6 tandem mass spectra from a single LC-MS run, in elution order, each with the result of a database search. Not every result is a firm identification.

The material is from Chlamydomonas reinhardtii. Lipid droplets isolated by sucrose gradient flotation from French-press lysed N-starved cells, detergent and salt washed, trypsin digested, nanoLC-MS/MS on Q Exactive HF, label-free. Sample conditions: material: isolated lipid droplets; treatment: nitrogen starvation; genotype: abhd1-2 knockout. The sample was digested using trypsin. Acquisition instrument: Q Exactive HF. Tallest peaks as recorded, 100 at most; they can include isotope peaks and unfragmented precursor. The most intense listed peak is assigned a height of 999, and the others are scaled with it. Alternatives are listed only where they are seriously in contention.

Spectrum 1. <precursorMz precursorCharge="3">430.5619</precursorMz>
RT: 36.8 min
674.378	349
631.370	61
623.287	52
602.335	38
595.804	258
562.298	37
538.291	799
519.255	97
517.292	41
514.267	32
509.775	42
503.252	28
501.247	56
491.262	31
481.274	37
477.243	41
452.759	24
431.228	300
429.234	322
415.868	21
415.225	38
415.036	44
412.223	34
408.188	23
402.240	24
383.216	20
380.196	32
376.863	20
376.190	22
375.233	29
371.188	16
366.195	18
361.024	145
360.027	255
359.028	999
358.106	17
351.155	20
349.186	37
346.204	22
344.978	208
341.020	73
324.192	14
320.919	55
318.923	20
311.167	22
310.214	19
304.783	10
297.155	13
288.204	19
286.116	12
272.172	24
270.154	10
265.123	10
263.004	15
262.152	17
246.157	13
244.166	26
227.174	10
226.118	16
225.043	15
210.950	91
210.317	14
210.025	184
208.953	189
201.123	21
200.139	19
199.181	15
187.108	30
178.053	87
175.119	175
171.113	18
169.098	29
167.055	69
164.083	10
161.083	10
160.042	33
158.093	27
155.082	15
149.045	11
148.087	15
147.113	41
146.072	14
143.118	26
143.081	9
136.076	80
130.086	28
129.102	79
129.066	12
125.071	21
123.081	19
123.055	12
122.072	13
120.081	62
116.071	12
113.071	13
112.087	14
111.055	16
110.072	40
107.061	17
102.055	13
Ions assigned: 538.291 [y12 2+], 674.378 [y6-NH3], 595.804 [y13 2+], 175.119 [y1], 120.081 [imm(F)], 509.775 [y11 2+], 481.274 [y10 2+], 187.108 [a2], 158.093 [y1-NH3], 452.759 [y9 2+], 346.204 [y6 2+], 112.087 [imm(R-NH3)]
Top hit: VDGGGGGVGGFVRR
ID confidence: good
Could also be: none
Explained intensity: 27% | Bonds covered: 7 of 13

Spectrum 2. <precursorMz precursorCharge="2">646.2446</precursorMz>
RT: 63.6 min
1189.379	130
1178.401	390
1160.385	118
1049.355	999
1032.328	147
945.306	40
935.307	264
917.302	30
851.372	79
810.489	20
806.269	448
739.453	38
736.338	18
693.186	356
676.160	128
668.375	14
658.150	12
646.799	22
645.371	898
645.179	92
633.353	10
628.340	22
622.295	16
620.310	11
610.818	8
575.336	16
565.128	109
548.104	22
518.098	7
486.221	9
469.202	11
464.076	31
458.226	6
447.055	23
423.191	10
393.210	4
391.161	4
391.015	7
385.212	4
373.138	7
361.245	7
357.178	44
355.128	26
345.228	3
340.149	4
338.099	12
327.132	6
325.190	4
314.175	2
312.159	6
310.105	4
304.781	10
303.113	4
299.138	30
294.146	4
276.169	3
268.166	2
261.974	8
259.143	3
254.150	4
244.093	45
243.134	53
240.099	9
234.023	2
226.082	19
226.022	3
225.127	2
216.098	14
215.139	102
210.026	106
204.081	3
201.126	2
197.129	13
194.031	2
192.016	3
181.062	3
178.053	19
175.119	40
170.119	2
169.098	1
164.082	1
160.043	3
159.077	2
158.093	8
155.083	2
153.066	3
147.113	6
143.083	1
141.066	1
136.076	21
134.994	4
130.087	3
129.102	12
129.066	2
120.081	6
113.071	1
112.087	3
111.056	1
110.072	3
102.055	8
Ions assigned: no ion series assigned
Top hit: no reliable match

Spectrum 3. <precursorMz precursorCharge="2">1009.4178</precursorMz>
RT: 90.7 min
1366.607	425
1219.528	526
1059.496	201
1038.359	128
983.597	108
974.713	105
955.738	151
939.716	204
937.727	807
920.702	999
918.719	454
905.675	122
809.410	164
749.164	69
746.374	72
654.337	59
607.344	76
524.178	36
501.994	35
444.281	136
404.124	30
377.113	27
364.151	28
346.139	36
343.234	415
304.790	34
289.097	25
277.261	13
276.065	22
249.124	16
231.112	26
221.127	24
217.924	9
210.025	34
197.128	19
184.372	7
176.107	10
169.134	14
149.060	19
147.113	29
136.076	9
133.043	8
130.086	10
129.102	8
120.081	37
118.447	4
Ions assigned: 1219.528 [y10], 1366.607 [y11], 343.234 [y3], 1059.496 [y9], 809.410 [y7], 444.281 [y4], 607.344 [y5], 120.081 [imm(F)], 346.139 [b3-H2O], 524.178 [b4], 404.124 [internal DC[Carbamidomethyl]Q], 147.113 [y1], 364.151 [b3], 377.113 [internal TDC[Carbamidomethyl]], 231.112 [b2-H2O], 221.127 [a2], 249.124 [b2], 130.086 [y1-NH3], 136.076 [imm(Y)], 129.102 [y1-H2O], 133.043 [imm(C(cam))]
Top hit: FTDC[Carbamidomethyl]QFC[Carbamidomethyl]SYSDYTPVK
ID confidence: firm
Could also be: none
Explained intensity: 39% | Bonds covered: 11 of 15

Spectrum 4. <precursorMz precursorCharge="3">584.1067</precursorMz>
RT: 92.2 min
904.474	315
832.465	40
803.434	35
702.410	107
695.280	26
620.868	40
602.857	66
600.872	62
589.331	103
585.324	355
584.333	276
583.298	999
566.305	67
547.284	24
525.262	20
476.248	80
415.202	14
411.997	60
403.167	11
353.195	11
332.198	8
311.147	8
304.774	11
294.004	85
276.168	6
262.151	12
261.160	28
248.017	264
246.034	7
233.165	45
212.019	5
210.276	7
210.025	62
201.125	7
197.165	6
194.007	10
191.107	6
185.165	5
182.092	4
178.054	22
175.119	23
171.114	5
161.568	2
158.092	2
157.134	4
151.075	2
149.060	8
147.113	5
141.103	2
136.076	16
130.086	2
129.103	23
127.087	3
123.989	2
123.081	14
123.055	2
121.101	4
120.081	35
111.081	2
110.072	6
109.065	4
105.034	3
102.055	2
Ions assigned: no ion series assigned
Top hit: none found

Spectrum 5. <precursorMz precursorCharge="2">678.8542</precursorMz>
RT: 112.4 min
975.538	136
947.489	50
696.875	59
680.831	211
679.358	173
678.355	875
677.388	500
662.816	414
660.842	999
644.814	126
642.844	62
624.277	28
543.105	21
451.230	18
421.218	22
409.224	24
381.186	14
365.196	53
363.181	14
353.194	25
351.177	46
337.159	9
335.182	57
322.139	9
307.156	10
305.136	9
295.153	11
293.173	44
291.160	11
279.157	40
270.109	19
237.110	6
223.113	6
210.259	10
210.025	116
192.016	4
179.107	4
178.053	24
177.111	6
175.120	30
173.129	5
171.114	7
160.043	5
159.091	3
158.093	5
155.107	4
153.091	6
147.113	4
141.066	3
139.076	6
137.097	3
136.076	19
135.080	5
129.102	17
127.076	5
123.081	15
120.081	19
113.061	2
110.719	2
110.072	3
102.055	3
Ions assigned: no ion series assigned
Top hit: no peptide assigned

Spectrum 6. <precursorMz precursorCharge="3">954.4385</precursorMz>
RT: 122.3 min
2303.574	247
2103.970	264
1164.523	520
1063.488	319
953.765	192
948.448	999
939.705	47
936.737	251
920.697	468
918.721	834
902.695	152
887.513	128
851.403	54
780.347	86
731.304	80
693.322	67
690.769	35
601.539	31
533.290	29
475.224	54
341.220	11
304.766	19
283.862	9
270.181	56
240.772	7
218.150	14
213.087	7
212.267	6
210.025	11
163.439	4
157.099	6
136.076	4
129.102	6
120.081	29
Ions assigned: 948.448 [y9], 1164.523 [y11], 1063.488 [b10], 780.347 [y7], 693.322 [y6], 270.181 [b3], 851.403 [y8], 120.081 [imm(F)], 533.290 [y5], 218.150 [y2], 341.220 [b4], 213.087 [internal DP], 157.099 [b2], 129.102 [a2], 136.076 [imm(Y)]
Top hit: GVLAYTDEDVVSSDFVTDPASC[Carbamidomethyl]TVDAK
ID confidence: good
Could also be: none
Explained intensity: 44% | Bonds covered: 11 of 26